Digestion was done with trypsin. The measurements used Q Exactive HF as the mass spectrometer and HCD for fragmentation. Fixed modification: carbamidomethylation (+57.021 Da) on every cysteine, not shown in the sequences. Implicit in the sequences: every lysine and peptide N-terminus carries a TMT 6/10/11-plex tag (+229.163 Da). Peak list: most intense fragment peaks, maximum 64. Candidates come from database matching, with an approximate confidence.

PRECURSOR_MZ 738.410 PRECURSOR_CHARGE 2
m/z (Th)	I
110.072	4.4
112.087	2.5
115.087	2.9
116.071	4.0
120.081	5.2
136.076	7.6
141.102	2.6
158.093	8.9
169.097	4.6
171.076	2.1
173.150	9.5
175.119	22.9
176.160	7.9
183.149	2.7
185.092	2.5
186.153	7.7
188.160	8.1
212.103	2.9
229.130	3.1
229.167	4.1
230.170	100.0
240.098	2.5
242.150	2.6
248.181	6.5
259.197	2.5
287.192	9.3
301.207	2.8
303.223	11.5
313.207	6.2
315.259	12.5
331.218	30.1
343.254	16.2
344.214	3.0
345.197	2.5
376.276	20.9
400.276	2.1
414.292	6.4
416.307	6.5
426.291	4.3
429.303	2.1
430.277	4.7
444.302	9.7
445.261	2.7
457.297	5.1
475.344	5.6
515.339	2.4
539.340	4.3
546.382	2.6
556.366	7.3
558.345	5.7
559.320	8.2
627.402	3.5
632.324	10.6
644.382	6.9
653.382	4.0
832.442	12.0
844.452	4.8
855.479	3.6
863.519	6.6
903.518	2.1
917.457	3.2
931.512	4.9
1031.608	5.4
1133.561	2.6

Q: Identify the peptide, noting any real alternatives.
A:
1. LATEMGVLQER (99%)

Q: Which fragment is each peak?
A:
immonium R-17	112.087
y1-17	158.093
y1	175.119
tag ion	230.170
a1	315.259
b1	343.254
b2	414.292
b3	515.339
b4	644.382
b6	832.442
a7	903.518
b7	931.512
y10	1133.561

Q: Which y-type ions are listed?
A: y1 and y10.

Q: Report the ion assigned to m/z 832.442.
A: m/z: 832.442 | Ion: b6 | Description: the first 6 residues (LATEMG), charge 1+